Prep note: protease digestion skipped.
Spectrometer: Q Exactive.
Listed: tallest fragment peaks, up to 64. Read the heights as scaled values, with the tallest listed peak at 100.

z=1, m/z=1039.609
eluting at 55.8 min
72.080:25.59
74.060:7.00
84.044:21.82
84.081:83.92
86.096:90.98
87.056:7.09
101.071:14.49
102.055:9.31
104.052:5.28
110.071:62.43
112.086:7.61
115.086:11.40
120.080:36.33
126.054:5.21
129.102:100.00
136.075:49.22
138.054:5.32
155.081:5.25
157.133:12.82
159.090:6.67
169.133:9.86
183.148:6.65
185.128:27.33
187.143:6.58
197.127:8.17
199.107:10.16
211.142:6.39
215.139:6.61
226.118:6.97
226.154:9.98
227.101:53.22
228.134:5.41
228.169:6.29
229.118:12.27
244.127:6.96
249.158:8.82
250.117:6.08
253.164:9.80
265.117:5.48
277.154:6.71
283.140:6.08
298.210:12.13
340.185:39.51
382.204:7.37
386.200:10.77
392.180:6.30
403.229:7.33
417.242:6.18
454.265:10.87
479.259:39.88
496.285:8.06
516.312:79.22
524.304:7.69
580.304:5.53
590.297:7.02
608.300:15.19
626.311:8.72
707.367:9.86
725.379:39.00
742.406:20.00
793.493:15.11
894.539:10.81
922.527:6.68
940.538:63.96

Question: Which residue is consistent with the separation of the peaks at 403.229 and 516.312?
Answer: Delta = 113.083; match: leucine or isoleucine (L/I) (residue mass 113.084).

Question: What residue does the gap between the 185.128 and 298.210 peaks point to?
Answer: It works out to 113.082, which fits leucine or isoleucine (L/I) (residue mass 113.084).

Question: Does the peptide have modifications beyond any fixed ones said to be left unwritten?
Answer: Modifications to report: none.

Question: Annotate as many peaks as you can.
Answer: 403.23: y3, 516.31: y4, 742.41: y6, 185.13: b2, 298.21: b3, 524.30: b5, 793.49: b7, 922.53: b8, 229.12: y2-H2O, 725.38: y6-NH3, 157.13: a2, 894.54: a8, 340.19: int LPE, 496.29: int PELR, 72.08: imm V, 84.04: imm E-H2O, 86.10: imm L/I, 102.06: imm E, 112.09: imm R-NH3

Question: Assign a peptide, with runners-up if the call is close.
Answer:
#1 ALLPELREV	very strong, 99%

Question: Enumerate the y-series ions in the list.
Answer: y3, y4 and y6.